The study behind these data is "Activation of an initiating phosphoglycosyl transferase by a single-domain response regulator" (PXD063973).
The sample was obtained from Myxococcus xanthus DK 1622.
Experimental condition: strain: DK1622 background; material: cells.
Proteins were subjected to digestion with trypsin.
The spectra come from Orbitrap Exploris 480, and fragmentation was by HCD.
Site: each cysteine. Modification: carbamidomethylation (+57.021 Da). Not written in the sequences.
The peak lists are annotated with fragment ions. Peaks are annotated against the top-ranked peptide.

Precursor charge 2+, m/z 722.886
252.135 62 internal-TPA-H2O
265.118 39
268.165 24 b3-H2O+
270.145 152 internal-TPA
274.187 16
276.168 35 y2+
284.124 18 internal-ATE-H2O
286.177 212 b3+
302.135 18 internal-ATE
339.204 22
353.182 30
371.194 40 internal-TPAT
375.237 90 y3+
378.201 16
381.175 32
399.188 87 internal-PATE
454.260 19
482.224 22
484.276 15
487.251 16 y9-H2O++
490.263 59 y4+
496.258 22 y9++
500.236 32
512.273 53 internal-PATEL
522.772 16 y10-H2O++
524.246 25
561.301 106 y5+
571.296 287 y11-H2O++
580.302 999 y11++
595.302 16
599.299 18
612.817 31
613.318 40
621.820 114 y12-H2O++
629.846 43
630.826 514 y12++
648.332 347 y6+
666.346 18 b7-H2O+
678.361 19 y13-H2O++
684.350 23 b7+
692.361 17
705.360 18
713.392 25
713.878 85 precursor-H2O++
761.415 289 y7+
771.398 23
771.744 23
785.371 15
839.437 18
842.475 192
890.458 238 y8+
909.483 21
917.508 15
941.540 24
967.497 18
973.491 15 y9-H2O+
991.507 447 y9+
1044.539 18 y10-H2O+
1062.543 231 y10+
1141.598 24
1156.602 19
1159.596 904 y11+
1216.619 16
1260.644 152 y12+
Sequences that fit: {"AITPATELSADVTR": "confident, 99%"}
Elemental formula: C61H105N17O23 | Calculated monoisotopic mass: 1443.7569 Da | Protein match: Efflux transporter, RND family, MFP subunit (MXAN_2968, Q1D846) | Location: 49-62 | Measured neutral mass: 1443.757 Da